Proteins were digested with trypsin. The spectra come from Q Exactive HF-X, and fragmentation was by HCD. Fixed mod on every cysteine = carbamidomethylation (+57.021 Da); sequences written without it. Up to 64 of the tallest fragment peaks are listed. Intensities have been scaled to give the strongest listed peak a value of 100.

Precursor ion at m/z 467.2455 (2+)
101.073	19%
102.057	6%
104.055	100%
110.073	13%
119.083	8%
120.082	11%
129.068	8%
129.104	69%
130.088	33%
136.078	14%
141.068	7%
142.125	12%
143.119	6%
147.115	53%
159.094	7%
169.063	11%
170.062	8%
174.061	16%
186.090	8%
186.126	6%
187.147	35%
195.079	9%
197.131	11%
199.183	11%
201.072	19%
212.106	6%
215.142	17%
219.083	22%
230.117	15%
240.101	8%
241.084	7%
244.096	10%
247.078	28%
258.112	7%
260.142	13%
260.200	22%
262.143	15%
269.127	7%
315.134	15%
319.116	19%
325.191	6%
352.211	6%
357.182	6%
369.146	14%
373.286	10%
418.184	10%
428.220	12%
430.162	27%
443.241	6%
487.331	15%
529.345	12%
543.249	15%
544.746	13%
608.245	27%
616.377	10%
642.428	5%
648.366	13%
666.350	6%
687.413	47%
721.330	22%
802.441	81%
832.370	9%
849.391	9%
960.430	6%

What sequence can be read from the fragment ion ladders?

For the precursor at m/z 467.2455 in charge state 2+, the neutral mass is 932.476 Da.

y ions in order from the C-terminus, measured from water plus a proton (19.018):
y1 147.115: +128.097 = K
y2 260.200: +113.085 = L/I
y3 373.286: +113.086 = L/I
y5 616.377: +243.091 = maybe D + Q, or E + N, or G + W; order not shown
y6 687.413: +71.036 = A
y7 802.441: +115.028 = D
From: last y ion; to: whole peptide (MH+); difference: 131.04 = M

The steps fix MDA[243.091 Da]LLK, where a mass stands for residues that they leave open. Read L as L or I.

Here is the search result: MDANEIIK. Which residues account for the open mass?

- NE: calculated 243.086, observed 243.091
Whole peptide: calculated 932.464 Da, measured 932.476.

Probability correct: 0.98
Marked peaks: 147.115 [y1], 260.200 [y2], 373.286 [y3], 616.377 [y5], 687.413 [y6], 802.441 [y7], 247.078 [b2], 129.104 [y1-H2O], 130.088 [y1-NH3], 219.083 [a2], 315.134 [int(ANE)], 357.182 [int(NEI)], 428.220 [int(ANEI)], 430.162 [int(DANE)], 102.057 [immonium E], 104.055 [immonium M]